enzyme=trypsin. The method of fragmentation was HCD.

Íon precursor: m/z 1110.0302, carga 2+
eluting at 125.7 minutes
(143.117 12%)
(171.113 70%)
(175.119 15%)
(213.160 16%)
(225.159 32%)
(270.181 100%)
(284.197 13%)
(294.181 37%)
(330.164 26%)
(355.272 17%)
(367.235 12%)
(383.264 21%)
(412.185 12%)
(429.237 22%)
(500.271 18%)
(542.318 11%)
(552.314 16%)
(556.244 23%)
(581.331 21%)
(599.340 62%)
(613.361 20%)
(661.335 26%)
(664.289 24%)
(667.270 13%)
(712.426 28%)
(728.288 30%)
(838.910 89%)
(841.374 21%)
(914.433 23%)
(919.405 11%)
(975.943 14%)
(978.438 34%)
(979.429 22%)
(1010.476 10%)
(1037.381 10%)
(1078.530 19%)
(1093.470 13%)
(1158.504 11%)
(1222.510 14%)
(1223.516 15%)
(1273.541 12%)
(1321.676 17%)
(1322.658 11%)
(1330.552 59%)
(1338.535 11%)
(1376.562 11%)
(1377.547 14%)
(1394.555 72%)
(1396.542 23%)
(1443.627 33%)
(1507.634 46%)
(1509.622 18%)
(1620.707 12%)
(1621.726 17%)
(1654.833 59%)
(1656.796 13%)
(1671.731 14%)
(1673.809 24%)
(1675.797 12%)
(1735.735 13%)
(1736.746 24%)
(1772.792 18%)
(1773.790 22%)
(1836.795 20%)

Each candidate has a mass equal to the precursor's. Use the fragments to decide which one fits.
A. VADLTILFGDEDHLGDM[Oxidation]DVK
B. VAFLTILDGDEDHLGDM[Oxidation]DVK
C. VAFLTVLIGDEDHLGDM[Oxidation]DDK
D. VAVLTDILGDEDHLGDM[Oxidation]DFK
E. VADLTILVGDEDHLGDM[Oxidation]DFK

The peptide is VAVLTDILGDEDHLGDM[Oxidation]DFK (D). The number of matched b and y ions is 3 for A, 1 for B, 1 for C, 17 for D and 11 for E.

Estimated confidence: 99%
Fragment ions: 143.117 = a2 | 171.113 = b2 | 213.160 = internal-VL | 270.181 = b3 | 284.197 = internal-AVL | 294.181 = y2 | 330.164 = internal-LTD | 355.272 = a4 | 383.264 = b4 | 429.237 = internal-VLTD | 556.244 = y4 | 581.331 = b6-H2O | 599.340 = b6 | 664.289 = y6-CH4SO | 712.426 = b7 | 728.288 = y6 | 841.374 = y7 | 914.433 = y8-CH4SO | 978.438 = y8 | 1093.470 = y9 | 1158.504 = y10-CH4SO | 1222.510 = y10 | 1223.516 = y10 13C | 1273.541 = y11-CH4SO | 1330.552 = y12-CH4SO | 1376.562 = y12-H2O | 1377.547 = y12-NH3 | 1394.555 = y12 | 1507.634 = y13 | 1620.707 = y14 | 1735.735 = y15 | 1736.746 = y15 13C | 1772.792 = y16-CH4SO | 1773.790 = y16-CH4SO 13C | 1836.795 = y16